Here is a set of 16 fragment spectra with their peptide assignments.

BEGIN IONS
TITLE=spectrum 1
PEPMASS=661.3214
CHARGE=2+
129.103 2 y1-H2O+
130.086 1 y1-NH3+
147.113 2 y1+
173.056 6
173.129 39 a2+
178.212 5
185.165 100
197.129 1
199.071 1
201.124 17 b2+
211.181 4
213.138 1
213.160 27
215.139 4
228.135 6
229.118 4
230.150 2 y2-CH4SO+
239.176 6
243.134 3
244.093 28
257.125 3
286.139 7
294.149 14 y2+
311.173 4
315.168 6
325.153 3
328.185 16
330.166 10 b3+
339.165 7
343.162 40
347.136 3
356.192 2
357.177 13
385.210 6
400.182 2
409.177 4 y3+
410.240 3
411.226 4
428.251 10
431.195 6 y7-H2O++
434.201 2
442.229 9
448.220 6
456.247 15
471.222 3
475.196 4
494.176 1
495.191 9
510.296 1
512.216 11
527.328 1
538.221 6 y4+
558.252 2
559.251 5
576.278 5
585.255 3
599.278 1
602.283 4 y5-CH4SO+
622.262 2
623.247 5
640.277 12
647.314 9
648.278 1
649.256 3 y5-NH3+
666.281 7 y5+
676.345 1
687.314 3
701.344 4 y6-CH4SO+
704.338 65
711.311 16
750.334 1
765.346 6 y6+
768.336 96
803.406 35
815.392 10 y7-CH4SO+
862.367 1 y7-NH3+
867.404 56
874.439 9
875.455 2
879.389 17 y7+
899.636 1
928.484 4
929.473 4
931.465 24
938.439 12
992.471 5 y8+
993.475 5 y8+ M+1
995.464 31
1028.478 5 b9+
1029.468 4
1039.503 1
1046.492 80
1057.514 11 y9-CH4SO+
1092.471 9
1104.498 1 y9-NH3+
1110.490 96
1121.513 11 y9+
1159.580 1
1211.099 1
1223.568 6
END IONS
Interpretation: SIELNVQEDM(ox)K, fairly confident, 90%
Elemental formula: C54H92N14O22S
Calculated monoisotopic mass: 1320.6231 Da
Matched intensity: 16%
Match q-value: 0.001
Neutral mass: 1320.628 Da

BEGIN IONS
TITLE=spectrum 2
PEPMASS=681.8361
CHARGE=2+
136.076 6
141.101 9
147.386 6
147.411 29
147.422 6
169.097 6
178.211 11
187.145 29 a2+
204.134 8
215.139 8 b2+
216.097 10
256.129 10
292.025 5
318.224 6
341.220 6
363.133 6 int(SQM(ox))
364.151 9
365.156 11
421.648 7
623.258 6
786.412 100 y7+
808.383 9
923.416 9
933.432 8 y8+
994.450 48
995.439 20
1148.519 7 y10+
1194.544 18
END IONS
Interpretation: TLSQM(ox)PENTLGR, fairly confident, 90%
Elemental formula: C55H95N17O21S
Calculated monoisotopic mass: 1361.6609 Da
Matched intensity: 38%
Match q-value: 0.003
Neutral mass: 1361.658 Da

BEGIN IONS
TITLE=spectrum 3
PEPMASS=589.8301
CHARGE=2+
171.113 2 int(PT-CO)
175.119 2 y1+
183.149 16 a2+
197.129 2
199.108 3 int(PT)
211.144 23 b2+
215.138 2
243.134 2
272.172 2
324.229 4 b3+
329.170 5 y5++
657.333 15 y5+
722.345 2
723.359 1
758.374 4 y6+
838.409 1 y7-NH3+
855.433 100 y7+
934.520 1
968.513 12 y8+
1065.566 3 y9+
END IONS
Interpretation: LPIPTPQQER, confident, 99%
Elemental formula: C52H87N15O16
Calculated monoisotopic mass: 1177.6455 Da
Matched intensity: 94%
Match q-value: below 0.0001
Neutral mass: 1177.646 Da

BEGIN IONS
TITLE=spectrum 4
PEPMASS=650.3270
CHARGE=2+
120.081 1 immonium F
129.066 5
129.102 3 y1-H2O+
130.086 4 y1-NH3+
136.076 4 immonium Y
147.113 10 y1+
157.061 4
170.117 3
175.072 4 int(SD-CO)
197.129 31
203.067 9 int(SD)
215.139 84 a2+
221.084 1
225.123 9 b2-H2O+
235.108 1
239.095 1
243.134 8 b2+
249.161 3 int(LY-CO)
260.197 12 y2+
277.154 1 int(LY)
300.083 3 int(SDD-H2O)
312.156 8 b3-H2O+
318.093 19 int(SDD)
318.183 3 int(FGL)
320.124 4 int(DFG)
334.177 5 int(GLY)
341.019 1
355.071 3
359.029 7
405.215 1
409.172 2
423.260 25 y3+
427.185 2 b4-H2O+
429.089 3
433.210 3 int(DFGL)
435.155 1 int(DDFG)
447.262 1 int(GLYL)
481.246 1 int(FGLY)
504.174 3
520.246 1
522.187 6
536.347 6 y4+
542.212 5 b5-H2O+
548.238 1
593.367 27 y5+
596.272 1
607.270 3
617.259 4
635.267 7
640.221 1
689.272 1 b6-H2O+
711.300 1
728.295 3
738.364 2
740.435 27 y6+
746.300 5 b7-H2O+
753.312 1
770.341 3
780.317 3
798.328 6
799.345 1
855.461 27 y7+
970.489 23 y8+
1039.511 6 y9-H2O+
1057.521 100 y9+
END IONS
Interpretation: EISDDFGLYLK, confident, 99%
Elemental formula: C60H90N12O20
Calculated monoisotopic mass: 1298.6394 Da
Matched intensity: 81%
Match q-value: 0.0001
Neutral mass: 1298.639 Da

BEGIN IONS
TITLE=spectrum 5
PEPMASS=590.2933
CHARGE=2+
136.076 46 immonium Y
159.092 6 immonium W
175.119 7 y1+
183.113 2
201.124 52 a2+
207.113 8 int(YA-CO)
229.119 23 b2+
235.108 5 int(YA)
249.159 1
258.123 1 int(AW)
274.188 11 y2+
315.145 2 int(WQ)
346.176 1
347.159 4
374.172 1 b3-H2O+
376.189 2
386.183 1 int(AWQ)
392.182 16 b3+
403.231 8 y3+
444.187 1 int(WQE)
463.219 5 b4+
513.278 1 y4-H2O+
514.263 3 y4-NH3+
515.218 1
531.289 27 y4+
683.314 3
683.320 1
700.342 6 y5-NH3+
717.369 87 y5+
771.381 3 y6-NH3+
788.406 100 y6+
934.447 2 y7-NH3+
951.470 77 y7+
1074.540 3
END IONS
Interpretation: DLYAWQEVR, confident, 99%
Elemental formula: C54H78N14O16
Calculated monoisotopic mass: 1178.5720 Da
Matched intensity: 96%
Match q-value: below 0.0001
Neutral mass: 1178.572 Da

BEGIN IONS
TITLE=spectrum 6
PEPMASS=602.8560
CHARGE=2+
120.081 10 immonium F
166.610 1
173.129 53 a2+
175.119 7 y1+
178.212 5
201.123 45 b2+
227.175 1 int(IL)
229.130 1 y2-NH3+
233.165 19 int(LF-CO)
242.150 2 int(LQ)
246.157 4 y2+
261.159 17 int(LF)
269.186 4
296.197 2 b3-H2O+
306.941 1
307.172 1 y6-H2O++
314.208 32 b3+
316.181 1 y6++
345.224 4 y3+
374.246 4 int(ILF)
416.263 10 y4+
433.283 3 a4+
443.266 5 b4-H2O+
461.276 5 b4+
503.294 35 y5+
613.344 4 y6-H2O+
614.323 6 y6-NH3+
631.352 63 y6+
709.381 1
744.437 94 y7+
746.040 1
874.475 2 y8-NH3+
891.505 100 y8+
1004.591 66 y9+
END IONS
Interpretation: SILFLQSAVAR, confident, 99%
Elemental formula: C55H93N15O15
Calculated monoisotopic mass: 1203.6976 Da
Matched intensity: 98%
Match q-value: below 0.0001
Neutral mass: 1203.697 Da

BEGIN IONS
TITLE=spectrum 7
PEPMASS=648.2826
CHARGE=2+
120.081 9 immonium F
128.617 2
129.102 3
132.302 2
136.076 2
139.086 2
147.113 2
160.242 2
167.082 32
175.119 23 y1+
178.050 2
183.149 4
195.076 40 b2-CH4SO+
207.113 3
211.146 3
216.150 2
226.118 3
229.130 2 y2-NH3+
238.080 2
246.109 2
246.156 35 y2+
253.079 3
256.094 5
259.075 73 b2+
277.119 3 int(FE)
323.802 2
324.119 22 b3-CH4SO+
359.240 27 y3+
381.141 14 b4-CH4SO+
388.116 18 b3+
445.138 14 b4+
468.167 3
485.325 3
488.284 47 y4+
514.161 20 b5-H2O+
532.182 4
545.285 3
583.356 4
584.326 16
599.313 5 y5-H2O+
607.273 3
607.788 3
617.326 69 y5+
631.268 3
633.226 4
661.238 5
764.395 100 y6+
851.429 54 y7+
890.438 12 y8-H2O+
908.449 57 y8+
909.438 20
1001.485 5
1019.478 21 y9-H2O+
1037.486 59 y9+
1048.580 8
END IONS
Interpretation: (pyro)-QM(ox)EGSFEEIAR, confident, 99%
Elemental formula: C54H82N14O21S
Calculated monoisotopic mass: 1294.5500 Da
Matched intensity: 82%
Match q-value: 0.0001
Neutral mass: 1294.551 Da

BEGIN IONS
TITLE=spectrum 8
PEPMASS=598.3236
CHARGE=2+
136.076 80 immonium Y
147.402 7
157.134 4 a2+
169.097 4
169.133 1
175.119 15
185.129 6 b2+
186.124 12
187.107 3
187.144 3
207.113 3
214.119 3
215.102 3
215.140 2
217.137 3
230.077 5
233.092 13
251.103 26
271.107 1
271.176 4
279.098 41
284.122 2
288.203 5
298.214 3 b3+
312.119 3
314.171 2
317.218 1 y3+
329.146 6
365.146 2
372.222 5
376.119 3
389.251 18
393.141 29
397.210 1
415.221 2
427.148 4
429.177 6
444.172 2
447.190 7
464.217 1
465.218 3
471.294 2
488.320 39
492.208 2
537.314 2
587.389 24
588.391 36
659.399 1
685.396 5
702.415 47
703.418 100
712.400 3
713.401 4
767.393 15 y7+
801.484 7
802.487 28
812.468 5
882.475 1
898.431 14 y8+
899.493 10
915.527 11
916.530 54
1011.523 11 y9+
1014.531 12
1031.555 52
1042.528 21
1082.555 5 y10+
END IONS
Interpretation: LAIMGYTEGIK, confident, 98%
Elemental formula: C54H90N12O16S
Calculated monoisotopic mass: 1194.6318 Da
Matched intensity: 16%
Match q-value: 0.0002
Neutral mass: 1194.633 Da

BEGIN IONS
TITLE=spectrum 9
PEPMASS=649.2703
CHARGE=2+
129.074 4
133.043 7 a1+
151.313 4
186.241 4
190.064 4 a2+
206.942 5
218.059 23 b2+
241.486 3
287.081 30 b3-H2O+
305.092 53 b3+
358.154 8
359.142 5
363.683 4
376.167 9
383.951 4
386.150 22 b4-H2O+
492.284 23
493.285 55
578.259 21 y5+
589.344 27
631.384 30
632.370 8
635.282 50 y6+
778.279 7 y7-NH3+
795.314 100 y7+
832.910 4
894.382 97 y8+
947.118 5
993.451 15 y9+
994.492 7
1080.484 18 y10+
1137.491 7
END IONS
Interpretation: C(cam)GSVVC(cam)GPC(cam)SSK, confident, 99%
Elemental formula: C49H84N16O19S3
Calculated monoisotopic mass: 1296.5261 Da
Matched intensity: 68%
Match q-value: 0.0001
Neutral mass: 1296.526 Da

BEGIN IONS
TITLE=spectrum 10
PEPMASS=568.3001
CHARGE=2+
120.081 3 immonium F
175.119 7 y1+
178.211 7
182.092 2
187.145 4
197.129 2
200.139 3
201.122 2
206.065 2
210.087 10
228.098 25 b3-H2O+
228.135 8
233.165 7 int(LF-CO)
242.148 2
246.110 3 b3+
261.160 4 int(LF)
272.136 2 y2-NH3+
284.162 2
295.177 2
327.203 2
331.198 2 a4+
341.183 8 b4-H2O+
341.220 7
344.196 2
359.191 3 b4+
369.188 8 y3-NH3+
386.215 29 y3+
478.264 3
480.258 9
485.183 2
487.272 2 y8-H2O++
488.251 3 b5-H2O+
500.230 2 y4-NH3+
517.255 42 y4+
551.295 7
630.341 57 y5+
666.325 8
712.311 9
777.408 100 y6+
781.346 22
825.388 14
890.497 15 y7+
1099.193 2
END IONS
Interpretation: GSTLFLMPNR, confident, 99%
Elemental formula: C50H82N14O14S
Calculated monoisotopic mass: 1134.5856 Da
Matched intensity: 71%
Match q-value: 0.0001
Neutral mass: 1134.586 Da

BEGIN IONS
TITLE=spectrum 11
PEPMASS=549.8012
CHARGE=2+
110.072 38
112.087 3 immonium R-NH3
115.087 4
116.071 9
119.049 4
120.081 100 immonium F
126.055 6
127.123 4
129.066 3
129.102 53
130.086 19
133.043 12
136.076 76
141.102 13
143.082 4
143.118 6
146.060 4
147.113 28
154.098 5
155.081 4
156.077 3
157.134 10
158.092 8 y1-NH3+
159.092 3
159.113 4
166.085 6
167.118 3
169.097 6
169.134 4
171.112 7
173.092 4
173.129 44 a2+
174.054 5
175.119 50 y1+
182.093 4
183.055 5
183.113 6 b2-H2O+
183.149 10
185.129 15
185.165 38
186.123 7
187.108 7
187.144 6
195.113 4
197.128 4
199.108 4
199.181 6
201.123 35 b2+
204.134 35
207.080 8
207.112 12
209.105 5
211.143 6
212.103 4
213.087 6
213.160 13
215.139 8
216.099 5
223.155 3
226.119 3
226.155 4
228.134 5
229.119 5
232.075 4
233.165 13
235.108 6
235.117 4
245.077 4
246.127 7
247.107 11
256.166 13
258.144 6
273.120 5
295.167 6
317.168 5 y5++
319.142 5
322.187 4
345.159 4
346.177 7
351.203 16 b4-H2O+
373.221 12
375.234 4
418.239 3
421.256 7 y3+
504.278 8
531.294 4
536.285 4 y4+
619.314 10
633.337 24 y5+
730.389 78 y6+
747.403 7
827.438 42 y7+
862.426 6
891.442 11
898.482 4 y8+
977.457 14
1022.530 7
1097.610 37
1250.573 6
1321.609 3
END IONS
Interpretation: SLAPPPDFVR, confident, 99%
Elemental formula: C51H79N13O14
Calculated monoisotopic mass: 1097.5869 Da
Matched intensity: 34%
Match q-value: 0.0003
Neutral mass: 1097.588 Da

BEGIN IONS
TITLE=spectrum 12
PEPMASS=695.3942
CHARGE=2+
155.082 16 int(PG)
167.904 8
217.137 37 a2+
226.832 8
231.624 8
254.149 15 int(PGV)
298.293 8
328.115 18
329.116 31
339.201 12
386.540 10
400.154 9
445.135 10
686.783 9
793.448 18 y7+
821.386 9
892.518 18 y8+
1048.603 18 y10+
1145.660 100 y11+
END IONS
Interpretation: MIPGVVETGLFVK, fairly confident, 90%
Elemental formula: C65H108N14O17S
Calculated monoisotopic mass: 1388.7738 Da
Matched intensity: 61%
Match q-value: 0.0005
Neutral mass: 1388.774 Da

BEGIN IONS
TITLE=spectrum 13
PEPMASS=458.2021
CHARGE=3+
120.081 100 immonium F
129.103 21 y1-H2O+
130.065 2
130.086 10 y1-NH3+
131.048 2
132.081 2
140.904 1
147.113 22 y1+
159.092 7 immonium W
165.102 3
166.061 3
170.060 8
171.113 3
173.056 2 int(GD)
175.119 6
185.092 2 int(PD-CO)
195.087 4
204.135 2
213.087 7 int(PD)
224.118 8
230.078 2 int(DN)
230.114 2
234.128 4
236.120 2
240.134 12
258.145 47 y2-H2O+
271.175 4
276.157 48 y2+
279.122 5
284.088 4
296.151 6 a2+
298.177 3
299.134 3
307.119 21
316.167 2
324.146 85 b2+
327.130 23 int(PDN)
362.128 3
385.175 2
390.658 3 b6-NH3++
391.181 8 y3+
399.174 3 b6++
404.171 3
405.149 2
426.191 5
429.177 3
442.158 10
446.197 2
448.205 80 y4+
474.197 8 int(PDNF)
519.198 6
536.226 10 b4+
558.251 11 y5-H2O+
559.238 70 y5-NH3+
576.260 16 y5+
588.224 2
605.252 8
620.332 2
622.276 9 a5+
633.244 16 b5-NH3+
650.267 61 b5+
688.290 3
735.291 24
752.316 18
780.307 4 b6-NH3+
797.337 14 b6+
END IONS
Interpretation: WHPDNFQGDEK, confident, 99%
Elemental formula: C61H81N17O20
Calculated monoisotopic mass: 1371.5844 Da
Matched intensity: 78%
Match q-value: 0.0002
Neutral mass: 1371.584 Da

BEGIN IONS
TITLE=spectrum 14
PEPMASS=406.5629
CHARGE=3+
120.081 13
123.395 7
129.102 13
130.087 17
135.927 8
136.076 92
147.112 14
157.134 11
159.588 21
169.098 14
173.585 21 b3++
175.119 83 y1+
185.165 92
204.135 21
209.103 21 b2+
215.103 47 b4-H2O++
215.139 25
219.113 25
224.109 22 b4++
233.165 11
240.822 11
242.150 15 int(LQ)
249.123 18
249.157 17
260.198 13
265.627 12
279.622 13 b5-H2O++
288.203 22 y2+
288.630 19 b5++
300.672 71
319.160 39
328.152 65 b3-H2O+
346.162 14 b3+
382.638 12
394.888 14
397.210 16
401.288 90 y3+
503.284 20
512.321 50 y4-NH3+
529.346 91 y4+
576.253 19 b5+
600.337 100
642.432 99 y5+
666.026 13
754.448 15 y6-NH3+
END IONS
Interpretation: HAHTELQLLR, confident, 99%
Elemental formula: C53H88N18O15
Calculated monoisotopic mass: 1216.6677 Da
Matched intensity: 49%
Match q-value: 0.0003
Neutral mass: 1216.667 Da

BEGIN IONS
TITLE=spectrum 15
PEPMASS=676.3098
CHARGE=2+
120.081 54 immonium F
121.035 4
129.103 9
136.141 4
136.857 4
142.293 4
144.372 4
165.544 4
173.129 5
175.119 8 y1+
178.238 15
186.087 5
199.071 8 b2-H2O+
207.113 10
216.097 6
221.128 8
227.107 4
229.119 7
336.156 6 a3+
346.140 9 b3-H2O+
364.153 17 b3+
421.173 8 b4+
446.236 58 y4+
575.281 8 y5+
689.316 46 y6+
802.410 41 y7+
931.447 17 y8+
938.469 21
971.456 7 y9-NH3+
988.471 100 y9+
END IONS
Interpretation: (ac)-SSFGEINEPSSR, confident, 99%
Elemental formula: C56H86N16O23
Calculated monoisotopic mass: 1350.6052 Da
Matched intensity: 78%
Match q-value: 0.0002
Neutral mass: 1350.605 Da

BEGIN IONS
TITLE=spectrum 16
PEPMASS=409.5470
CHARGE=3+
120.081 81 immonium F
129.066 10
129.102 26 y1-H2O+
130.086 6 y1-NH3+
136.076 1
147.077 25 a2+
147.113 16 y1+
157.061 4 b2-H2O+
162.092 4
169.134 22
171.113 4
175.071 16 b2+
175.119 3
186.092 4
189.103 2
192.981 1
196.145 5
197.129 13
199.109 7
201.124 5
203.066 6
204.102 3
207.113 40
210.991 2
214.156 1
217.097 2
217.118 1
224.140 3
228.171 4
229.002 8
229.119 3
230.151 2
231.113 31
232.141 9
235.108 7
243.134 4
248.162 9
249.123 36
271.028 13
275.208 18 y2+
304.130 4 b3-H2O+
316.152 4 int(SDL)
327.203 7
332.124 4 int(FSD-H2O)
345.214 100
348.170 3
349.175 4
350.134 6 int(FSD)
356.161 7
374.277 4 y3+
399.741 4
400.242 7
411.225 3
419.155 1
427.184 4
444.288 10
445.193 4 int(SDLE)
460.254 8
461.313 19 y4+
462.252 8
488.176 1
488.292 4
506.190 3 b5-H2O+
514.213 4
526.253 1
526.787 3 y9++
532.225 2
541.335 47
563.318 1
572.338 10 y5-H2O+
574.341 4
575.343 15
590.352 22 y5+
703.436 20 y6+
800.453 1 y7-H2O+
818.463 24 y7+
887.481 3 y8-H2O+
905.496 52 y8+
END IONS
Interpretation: SSFSDLESVKK, confident, 99%
Elemental formula: C53H87N13O20
Calculated monoisotopic mass: 1225.6190 Da
Matched intensity: 42%
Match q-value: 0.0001
Neutral mass: 1225.619 Da

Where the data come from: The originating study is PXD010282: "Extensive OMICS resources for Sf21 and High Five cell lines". Species listed for the study: Spodoptera frugiperda and Trichoplusia ni. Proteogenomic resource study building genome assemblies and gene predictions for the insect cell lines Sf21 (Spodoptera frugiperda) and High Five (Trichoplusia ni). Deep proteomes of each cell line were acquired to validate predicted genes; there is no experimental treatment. The protease used was trypsin. These are deconvoluted peaks, so an ion of higher charge, the precursor included, can appear at its 1+ m/z.